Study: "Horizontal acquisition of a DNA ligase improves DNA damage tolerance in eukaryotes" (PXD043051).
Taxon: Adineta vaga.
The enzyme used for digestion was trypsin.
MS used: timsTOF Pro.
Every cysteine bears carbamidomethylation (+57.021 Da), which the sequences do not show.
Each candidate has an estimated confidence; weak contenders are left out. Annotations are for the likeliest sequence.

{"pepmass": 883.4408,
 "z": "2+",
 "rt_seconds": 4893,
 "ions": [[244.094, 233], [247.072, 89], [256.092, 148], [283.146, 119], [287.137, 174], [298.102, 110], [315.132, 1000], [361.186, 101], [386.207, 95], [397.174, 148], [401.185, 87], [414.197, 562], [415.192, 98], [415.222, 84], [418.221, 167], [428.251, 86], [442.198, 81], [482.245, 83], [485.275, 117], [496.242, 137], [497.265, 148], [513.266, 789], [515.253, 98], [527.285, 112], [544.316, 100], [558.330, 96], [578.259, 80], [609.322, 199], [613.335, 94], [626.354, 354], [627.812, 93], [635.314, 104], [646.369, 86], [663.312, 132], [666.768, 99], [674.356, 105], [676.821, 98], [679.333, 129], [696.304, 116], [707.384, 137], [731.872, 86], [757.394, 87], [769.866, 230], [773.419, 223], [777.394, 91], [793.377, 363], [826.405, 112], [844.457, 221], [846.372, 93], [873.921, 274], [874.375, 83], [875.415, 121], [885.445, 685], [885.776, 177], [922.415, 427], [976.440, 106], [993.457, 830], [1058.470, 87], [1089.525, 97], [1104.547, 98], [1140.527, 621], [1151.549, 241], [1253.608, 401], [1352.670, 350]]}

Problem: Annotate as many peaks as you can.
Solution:
244.094 → b2
287.137 → a3
298.102 → b3-NH3
315.132 → b3
386.207 → a4
397.174 → b4-NH3
414.197 → b4
418.221 → y3
485.275 → a5
496.242 → b5-NH3
513.266 → b5
609.322 → b6-NH3
626.354 → b6
679.333 → y5
773.419 → b7
793.377 → y6
826.405 → y14²⁺
844.457 → b8
922.415 → y7
976.440 → y8-NH3
993.457 → y8
1140.527 → y9
1253.608 → y10
1352.670 → y11

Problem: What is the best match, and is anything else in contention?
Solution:
1. NEAVVLFAENNFWGR: secure

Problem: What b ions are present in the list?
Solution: b2, b3, b4, b5, b6, b7 and b8.